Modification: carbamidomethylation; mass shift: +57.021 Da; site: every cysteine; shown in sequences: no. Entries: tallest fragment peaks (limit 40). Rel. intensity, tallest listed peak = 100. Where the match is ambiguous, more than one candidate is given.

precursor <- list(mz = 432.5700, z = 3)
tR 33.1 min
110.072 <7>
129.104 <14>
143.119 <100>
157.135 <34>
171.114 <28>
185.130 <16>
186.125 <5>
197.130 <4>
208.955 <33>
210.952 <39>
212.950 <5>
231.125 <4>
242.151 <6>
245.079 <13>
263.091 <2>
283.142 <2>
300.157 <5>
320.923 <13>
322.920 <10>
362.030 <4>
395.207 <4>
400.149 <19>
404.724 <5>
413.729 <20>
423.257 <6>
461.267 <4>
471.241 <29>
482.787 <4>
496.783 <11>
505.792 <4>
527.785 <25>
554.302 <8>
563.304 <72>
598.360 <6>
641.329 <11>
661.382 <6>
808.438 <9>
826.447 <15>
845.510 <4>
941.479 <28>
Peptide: GLALDGKLKHED
Match probability: 0.65
Alternatives: GIALDGKIKHED, probability 0.25
Leucine and isoleucine cannot be told apart here.
Precursor neutral mass: 1294.688 Da
Annotation for the leading candidate: [(110.072, "immonium H"), (143.119, "a2"), (157.135, "int. LA-CO"), (171.114, "b2"), (185.130, "int. LA"), (186.125, "int. GK"), (242.151, "b3"), (245.079, "y2-H2O"), (263.091, "y2"), (300.157, "int. ALD"), (395.207, "int. KHE"), (400.149, "y3"), (404.724, "y7-H2O++"), (413.729, "y7++"), (471.241, "y8++"), (527.785, "y9++"), (554.302, "y10-H2O++"), (563.304, "y10++"), (641.329, "y5"), (808.438, "y7-H2O"), (826.447, "y7"), (941.479, "y8")]

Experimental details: Organism(s): Homo sapiens. Precursor fragmentation: HCD.